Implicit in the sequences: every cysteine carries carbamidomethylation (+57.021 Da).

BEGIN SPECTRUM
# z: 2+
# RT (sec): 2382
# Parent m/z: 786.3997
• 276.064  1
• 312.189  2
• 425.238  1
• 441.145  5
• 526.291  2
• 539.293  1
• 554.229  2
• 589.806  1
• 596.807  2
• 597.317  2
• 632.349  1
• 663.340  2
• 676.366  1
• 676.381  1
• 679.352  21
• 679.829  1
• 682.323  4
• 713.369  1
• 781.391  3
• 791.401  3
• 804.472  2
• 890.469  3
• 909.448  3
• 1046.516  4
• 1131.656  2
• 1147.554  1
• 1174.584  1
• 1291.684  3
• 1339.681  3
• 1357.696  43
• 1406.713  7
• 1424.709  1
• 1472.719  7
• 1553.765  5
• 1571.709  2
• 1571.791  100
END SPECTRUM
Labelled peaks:
441.145 → y3 +CDF
554.229 → y4 +I
682.323 → y5 +K
781.391 → y6 +V
909.448 → y7 +Q
1046.516 → y8 +H
1147.554 → y9 +T
1357.696 → y11 +PL
679.352 → y11(2+)
1472.719 → y12 +D
425.238 → b4
526.291 → b5 +T
663.340 → b6 +H
791.401 → b7 +Q
890.469 → b8 +V
1131.656 → b10 +KI
1291.684 → b11 +C
1406.713 → b12 +D
1339.681 → y11-18
1571.791 → precursor
276.064 → int CD
676.381 → int PLTHQV
Matches:
#1 VDPLTHQVKICDF (50%)
#2 VDPLTHQVKLCDF (50%)
Observed mass: 1570.785 Da

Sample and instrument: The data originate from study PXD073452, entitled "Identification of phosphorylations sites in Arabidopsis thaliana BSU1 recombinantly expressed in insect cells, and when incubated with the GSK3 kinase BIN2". Organism: Arabidopsis thaliana. The enzyme used for digestion was chymotrypsin.